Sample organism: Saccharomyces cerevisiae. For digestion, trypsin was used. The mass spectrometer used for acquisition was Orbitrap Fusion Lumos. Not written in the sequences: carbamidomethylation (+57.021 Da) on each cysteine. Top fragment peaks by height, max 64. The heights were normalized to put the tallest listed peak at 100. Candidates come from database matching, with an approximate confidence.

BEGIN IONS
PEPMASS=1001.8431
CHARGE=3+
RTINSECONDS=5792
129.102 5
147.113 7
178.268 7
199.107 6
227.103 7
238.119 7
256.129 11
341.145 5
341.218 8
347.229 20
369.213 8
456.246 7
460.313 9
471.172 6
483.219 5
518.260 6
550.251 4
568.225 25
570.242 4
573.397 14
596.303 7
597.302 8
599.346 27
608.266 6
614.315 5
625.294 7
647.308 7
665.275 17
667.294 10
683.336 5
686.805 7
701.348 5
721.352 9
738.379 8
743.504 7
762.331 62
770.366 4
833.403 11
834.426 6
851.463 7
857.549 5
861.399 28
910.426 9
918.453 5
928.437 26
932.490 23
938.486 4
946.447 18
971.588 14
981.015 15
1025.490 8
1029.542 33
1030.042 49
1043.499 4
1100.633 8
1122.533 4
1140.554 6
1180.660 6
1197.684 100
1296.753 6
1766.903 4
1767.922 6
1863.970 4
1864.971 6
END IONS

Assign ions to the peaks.
147.113 = y1 +K; 347.229 = y3 +SI; 460.313 = y4 +I; 573.397 = y5 +L; 743.504 = y7 +GI; 857.549 = y8 +N; 971.588 = y9 +N; 1100.633 = y10 +E; 1197.684 = y11 +P; 599.346 = y11(2+); 1296.753 = y12 +V; 1766.903 = y16; 1863.970 = y17 +P; 932.490 = y17(2+); 981.015 = y18(2+) +P; 1029.542 = y19(2+) +P; 256.129 = b3 +PSA; 369.213 = b4 +I; 456.246 = b5 +S; 614.315 = b7 +SA; 701.348 = b8 +S; 946.447 = b11 +SGT; 1043.499 = b12 +P; 1140.554 = b13 +P; 129.102 = y1-H2O; 1180.660 = y11-NH3; 238.119 = b3-H2O; 596.303 = b7-H2O; 683.336 = b8-H2O; 770.366 = b9-H2O; 928.437 = b11-H2O; 1025.490 = b12-H2O; 1122.533 = b13-H2O; 341.218 = a4; 918.453 = a11; 199.107 = internal TP; 227.103 = internal PE; 341.145 = internal PEN; 471.172 = internal PEED; 518.260 = internal PPPPE; 550.251 = internal PPPEE; 568.225 = internal PPEED; 570.242 = internal PEEDV; 625.294 = internal PENNGI; 647.308 = internal PPPPEE; 665.275 = internal PPPEED; 667.294 = internal PPEEDV; 1030.042 = y19(2+) 13C; 1864.971 = y17 13C

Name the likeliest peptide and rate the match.
  PSAISSASSGTPPPPEEDVPENNGILISIK | 0.99

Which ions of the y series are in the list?
y1, y3, y4, y5, y7, y8, y9, y10, y11, y12, y16, y17, y18 and y19.